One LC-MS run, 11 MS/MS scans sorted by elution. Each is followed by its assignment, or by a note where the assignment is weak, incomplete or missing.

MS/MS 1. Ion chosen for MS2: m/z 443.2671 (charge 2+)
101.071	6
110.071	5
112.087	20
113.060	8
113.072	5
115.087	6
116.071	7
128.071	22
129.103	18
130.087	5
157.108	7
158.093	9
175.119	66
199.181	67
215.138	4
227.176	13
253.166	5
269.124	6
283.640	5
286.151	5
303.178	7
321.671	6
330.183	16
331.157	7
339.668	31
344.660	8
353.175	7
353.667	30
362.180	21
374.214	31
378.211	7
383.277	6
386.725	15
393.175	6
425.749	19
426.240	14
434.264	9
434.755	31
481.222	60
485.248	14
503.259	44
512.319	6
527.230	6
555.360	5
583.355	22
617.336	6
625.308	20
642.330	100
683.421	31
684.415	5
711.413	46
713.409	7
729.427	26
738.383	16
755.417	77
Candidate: IIREAQR (95%)
Calculated mass: 884.5192 Da
Explained intensity: 63%
Bond coverage: 6 of 6
Fragment assignments: 175.119 [y1 +R] | 303.178 [y2 +Q] | 374.214 [y3 +A] | 503.259 [y4 +E] | 330.183 [y5^2+ +R] | 386.725 [y6^2+ +I] | 227.176 [b2 +II] | 383.277 [b3 +R] | 512.319 [b4 +E] | 583.355 [b5 +A] | 711.413 [b6 +Q] | 157.108 [y1-18] | 158.093 [y1-17] | 286.151 [y2-17] | 485.248 [y4-18] | 642.330 [y5-17] | 321.671 [y5-17^2+] | 755.417 [y6-17] | 378.211 [y6-17^2+] | 199.181 [a2] | 555.360 [a5] | 683.421 [a6] | 434.264 [prec-18^2+] | 434.755 [prec-17^2+] | 101.071 [imm. Q] | 112.087 [imm. R-17]

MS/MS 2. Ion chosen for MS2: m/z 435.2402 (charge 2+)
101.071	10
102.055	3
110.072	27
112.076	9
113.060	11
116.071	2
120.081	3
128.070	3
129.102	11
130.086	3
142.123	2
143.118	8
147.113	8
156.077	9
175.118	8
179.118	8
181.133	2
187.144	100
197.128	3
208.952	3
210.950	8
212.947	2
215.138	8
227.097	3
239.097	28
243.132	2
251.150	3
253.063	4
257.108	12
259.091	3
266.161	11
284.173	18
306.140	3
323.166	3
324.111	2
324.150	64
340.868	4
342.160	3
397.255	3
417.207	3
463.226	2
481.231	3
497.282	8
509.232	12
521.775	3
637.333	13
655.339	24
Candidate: TIEELHK (50%); alternatively another sequence or form (50%)
Fragment assignments: 147.113 [y1 +K] | 284.173 [y2 +H] | 397.255 [y3 +L] | 655.339 [y5 +EE] | 215.138 [b2 +TI] | 129.102 [y1-18] | 130.086 [y1-17] | 266.161 [y2-18] | 637.333 [y5-18] | 197.128 [b2-18] | 187.144 [a2] | 243.132 [internal IE] | 251.150 [internal LH] | 259.091 [internal EE] | 509.232 [internal EELH] | 102.055 [imm. E] | 110.072 [imm. H]

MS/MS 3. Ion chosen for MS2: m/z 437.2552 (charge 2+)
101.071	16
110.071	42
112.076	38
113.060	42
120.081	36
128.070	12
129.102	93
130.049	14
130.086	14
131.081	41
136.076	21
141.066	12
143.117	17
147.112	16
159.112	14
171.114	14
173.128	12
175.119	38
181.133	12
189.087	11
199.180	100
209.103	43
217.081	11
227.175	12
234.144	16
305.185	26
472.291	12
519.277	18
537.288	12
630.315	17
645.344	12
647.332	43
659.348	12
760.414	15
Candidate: LLQDVASK (45%); alternatively LIQDVASK (45%)
Fragment assignments for the leading candidate: 147.112 [y1 +K] | 234.144 [y2 +S] | 305.185 [y3 +A] | 519.277 [y5 +DV] | 647.332 [y6 +Q] | 760.414 [y7 +L] | 227.175 [b2 +LL] | 129.102 [y1-18] | 130.086 [y1-17] | 630.315 [y6-17] | 199.180 [a2] | 101.071 [imm. Q]

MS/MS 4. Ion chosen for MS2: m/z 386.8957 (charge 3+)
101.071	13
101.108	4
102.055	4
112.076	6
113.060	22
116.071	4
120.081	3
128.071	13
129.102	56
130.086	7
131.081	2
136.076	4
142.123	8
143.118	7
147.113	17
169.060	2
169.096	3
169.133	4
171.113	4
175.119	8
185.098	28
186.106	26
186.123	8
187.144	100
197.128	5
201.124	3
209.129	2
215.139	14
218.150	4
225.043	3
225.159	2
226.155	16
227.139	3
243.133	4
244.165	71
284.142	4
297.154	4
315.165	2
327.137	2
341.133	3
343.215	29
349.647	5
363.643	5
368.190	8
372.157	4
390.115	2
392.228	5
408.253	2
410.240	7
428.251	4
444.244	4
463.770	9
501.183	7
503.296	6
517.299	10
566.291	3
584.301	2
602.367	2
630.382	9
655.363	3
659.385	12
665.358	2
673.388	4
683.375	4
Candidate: TIEGKLSSVPK (95%)
Calculated mass: 1157.6656 Da
Explained intensity: 52%
Bond coverage: 6 of 10
Fragment assignments: 147.113 [y1 +K] | 244.165 [y2 +P] | 517.299 [y5 +SSV] | 630.382 [y6 +L] | 408.253 [y8^2+ +GK] | 215.139 [b2 +TI] | 129.102 [y1-18] | 130.086 [y1-17] | 226.155 [y2-18] | 227.139 [y2-17] | 463.770 [y9-18^2+] | 197.128 [b2-18] | 187.144 [a2] | 297.154 [internal EGK-18] | 315.165 [internal EGK] | 428.251 [internal IEGK] | 101.108 [imm. K] | 102.055 [imm. E]

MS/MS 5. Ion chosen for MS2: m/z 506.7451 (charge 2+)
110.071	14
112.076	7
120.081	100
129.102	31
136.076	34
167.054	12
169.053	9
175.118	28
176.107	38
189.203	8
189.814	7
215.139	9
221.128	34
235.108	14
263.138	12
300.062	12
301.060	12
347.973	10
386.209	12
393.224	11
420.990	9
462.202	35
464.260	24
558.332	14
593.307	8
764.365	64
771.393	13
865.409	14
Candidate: FTGNEAAFR (95%)
Calculated mass: 1011.4774 Da
Explained intensity: 48%
Bond coverage: 6 of 8
Fragment assignments: 175.118 [y1 +R] | 393.224 [y3 +AF] | 464.260 [y4 +A] | 593.307 [y5 +E] | 764.365 [y7 +GN] | 865.409 [y8 +T] | 221.128 [a2] | 120.081 [imm. F]

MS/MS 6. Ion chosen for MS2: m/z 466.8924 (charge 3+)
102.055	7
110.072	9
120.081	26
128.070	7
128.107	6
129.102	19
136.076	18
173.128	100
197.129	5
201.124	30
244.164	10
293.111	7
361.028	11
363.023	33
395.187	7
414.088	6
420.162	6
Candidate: no reliable match

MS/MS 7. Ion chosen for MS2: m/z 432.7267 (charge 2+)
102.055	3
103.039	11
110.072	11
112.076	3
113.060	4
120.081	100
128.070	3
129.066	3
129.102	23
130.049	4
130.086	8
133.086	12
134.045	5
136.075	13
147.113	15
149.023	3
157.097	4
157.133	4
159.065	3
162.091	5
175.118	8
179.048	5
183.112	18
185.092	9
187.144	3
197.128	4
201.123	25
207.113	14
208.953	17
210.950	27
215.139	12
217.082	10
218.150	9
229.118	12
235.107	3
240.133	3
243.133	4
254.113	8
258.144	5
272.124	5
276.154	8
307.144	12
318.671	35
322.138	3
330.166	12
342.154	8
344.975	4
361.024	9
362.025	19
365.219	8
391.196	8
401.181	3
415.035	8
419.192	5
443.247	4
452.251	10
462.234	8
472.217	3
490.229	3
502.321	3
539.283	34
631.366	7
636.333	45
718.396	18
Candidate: LDPSSFAK (95%)
Calculated mass: 863.4389 Da
Explained intensity: 53%
Bond coverage: 6 of 7
Fragment assignments: 147.113 [y1 +K] | 218.150 [y2 +A] | 365.219 [y3 +F] | 452.251 [y4 +S] | 539.283 [y5 +S] | 636.333 [y6 +P] | 318.671 [y6^2+] | 229.118 [b2 +LD] | 129.102 [y1-18] | 130.086 [y1-17] | 201.123 [a2] | 157.097 [internal PS-28] | 185.092 [internal PS] | 207.113 [internal SF-28] | 235.107 [internal SF] | 254.113 [internal PSS-18] | 272.124 [internal PSS] | 322.138 [internal SSF] | 419.192 [internal PSSF] | 490.229 [internal PSSFA] | 120.081 [imm. F]

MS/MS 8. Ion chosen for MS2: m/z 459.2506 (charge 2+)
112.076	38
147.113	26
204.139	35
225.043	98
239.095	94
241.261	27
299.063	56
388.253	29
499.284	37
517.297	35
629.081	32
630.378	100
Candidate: [+42.0106]-SSALEQLK (90%)
Calculated mass: 916.4866 Da
Explained intensity: 37%
Bond coverage: 4 of 7
Fragment assignments: 147.113 [y1 +K] | 388.253 [y3 +QL] | 517.297 [y4 +E] | 630.378 [y5 +L] | 499.284 [y4-18]

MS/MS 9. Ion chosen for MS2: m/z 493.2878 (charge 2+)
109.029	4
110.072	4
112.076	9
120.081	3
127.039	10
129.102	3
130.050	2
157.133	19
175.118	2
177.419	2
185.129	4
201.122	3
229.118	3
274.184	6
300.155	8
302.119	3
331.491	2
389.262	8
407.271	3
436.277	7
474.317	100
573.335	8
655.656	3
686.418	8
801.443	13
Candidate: EAVLADLVR (75%); alternatively another sequence or form (25%)
Fragment assignments: 175.118 [y1 +R] | 274.184 [y2 +V] | 573.335 [y5 +ADL] | 686.418 [y6 +L] | 300.155 [b3 +EAV]

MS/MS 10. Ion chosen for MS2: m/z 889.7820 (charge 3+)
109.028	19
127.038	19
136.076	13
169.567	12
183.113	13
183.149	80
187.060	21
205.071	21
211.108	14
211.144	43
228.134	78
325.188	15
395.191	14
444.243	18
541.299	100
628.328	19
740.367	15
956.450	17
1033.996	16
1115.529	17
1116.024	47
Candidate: INPLYGVSSEGYEGKGFIQSPPAEK (90%)
Calculated mass: 2666.3228 Da
Explained intensity: 70%
Bond coverage: 7 of 24
Fragment assignments: 444.243 [y4] | 541.299 [y5 +P] | 628.328 [y6 +S] | 1033.996 [y20^2+] | 1115.529 [y21^2+ +Y] | 228.134 [b2 +IN] | 325.188 [b3 +P] | 211.108 [b2-17] | 183.149 [internal PL-28] | 211.144 [internal PL] | 395.191 [internal PPAE] | 136.076 [imm. Y]

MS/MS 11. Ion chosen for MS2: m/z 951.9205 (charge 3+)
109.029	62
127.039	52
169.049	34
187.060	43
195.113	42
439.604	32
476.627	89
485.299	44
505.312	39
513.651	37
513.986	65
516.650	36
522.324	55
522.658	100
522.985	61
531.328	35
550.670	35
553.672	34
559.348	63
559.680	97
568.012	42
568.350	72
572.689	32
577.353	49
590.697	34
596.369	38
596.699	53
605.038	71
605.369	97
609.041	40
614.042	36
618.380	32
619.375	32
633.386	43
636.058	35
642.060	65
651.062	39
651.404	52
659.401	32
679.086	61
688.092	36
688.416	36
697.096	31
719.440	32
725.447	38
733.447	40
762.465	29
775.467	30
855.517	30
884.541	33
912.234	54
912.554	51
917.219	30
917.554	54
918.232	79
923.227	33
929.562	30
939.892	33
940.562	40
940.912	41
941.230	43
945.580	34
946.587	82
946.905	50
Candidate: none found

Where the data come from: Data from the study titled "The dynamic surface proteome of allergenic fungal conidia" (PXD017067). Protease: trypsin. Mass spectrometer used: Q Exactive.